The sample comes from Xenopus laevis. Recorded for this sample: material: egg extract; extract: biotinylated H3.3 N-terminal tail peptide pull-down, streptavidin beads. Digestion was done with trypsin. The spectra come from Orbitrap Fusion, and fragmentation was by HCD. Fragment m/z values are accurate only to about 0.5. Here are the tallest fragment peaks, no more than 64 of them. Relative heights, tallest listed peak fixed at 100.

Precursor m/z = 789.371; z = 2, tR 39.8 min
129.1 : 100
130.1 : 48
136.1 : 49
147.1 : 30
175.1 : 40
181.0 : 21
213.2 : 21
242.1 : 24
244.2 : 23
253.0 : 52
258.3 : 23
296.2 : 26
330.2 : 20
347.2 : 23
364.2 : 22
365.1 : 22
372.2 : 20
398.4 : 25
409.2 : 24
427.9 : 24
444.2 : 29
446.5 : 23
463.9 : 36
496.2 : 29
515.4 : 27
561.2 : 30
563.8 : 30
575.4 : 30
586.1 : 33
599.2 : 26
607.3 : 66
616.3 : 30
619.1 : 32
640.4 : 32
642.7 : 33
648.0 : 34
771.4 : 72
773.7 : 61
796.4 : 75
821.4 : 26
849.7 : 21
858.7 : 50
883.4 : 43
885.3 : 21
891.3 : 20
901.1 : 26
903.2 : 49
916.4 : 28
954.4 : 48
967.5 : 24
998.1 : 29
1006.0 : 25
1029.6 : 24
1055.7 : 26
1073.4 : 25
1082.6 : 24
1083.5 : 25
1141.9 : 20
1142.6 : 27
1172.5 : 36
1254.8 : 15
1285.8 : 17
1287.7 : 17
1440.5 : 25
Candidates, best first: {"HDAATNFVDAGNAFK": "99%"}
Matched intensity: 23%
Bond coverage: 9 of 14
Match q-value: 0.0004
Neutral mass: 1576.727 Da
Explained peaks: 147.1 is y1, 365.1 is y3, 607.3 is y6, 821.4 is y8, 1082.6 is y10, 1254.8 is y12, 1440.5 is y14, 253.0 is b2, 496.2 is b5, 642.7 is b13++, 129.1 is y1-H2O, 347.2 is y3-H2O, 296.2 is a3